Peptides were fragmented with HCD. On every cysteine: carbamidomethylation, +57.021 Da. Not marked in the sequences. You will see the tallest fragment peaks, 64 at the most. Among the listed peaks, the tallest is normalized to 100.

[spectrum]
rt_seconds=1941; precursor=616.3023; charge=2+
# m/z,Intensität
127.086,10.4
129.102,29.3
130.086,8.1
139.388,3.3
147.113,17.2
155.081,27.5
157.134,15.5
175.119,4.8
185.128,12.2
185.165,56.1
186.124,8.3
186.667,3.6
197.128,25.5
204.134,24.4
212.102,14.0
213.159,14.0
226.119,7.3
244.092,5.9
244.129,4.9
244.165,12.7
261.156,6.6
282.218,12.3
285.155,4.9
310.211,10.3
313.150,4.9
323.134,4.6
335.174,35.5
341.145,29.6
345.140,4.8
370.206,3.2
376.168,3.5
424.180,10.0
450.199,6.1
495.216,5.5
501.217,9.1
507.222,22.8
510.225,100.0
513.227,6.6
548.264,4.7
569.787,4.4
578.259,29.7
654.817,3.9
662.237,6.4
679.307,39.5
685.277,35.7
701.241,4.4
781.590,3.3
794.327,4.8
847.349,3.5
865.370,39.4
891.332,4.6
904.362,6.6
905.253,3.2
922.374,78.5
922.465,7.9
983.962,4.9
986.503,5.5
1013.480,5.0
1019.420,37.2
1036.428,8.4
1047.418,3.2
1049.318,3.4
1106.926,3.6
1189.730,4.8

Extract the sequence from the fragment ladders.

Converting the precursor at m/z 616.3023 (2+) to neutral mass gives 1230.590 Da.

Take water plus a proton (19.018) as the start and read the y series from the C-terminus:
y1 147.113: +128.095 = K
y2 204.134: +57.021 = G
y3 335.174: +131.040 = M
y4 450.199: +115.025 = D
y5 507.222: +57.023 = G
y6 578.259: +71.037 = A
y7 679.307: +101.048 = T
y? 865.370: +186.063 = tentatively W, or A + D, or E + G, order unknown
From the end of the y ladder to the whole peptide (MH+): 366.23 = a gap of unknown composition

With a proton (1.007) as the starting point, the b ladder from the N-terminus reads:
b2 213.159: +212.152 = tentatively L/I + V, order unknown
b3 310.211: +97.052 = P

Given the precursor mass, the b ion at 310.211 and the y ion at 865.370 break bonds that are 57.02 apart: G

Result: [gap 212.152]PG[gap 186.063]TAGDMGK, incomplete where a mass is shown.

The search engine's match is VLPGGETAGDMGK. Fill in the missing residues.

212.152 = VL (calculated 212.152)
186.063 = GE (calculated 186.064)
Total: 1230.591 Da calculated, 1230.590 Da from the precursor.

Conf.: near certain, 99%
Matched peaks: 127.086 (internal PG-28), 129.102 (y1-18), 130.086 (y1-17), 147.113 (y1), 155.081 (internal PG), 185.165 (a2), 186.124 (y2-18), 204.134 (y2), 212.102 (internal PGG), 213.159 (b2), 244.092 (internal GGE), 282.218 (a3), 310.211 (b3), 335.174 (y3), 341.145 (internal PGGE), 345.140 (internal GGET), 424.180 (y9-18(2+)), 450.199 (y4), 501.217 (y11-18(2+)), 507.222 (y5), 510.225 (y11(2+)), 513.227 (internal PGGETA), 578.259 (y6), 679.307 (y7), 865.370 (y9)